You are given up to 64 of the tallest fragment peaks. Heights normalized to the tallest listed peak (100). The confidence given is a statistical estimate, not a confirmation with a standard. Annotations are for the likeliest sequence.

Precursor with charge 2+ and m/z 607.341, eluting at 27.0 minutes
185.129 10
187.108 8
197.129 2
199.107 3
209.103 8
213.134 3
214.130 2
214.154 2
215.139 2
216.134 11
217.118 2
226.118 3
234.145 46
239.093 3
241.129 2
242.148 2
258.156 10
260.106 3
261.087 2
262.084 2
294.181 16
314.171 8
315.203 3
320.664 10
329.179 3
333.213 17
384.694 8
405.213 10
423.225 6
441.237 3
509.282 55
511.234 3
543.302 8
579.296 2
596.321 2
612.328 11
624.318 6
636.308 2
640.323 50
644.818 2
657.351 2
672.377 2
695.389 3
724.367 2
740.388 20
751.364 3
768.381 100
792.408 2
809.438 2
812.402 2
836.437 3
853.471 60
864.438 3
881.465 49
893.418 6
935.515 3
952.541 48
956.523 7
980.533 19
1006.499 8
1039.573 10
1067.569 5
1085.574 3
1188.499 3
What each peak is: y2 +SK (234.145) | y3 +V (333.213) | y9 (956.523) | b2 +RT (258.156) | b5 +PPG (509.282) | b6 +M (640.323) | b6(2+) (320.664) | b7 +Q (768.381) | b7(2+) (384.694) | b8 +I (881.465) | b8(2+) (441.237) | b9 +V (980.533) | b10 +S (1067.569) | y2-H2O (216.134) | y2-NH3 (217.118) | y3-H2O (315.203) | b2-NH3 (241.129) | b8-NH3 (864.438) | a6 (612.328) | a7 (740.388) | a8 (853.471) | a9 (952.541) | a10 (1039.573) | internal VS (187.108) | internal TP (199.107) | internal QI-CO (214.154) | internal QI (242.148) | internal MQ (260.106) | internal PPGMQ (511.234) | internal PPGMQI (624.318)
Candidate: RTPPGMQIVSK - 99%
Formula: C52H92N16O15S | Explained intensity: 81% | Cleavages seen: 7 of 10 | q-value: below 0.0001 | Protein's organism: Leishmania mexicana | Measured neutral mass: 1212.667 Da | Residues whose order the peaks leave open: R1-T2, P3-G5

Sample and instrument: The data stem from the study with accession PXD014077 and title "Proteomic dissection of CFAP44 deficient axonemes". Taxon: Leishmania mexicana MHOM/GT/2001/U1103. The study asks how loss of the axonemal protein CFAP44 changes the protein composition of the Leishmania mexicana flagellar axoneme. Flagellar skeletons were purified from CFAP44 knockout promastigotes and the parental Cas9 T7 line and compared by label-free quantitative proteomics. Conditions of this sample: strain: MHOM/GT/2001/U1103 Cas9 T7; material: flagellar skeletons (axonemes) of promastigotes; genotype: parental (Cas9 T7); extract: detergent- and salt-insoluble flagellar skeleton fraction. Proteolysis: trypsin. The measurements used Q Exactive as the mass spectrometer and HCD for fragmentation.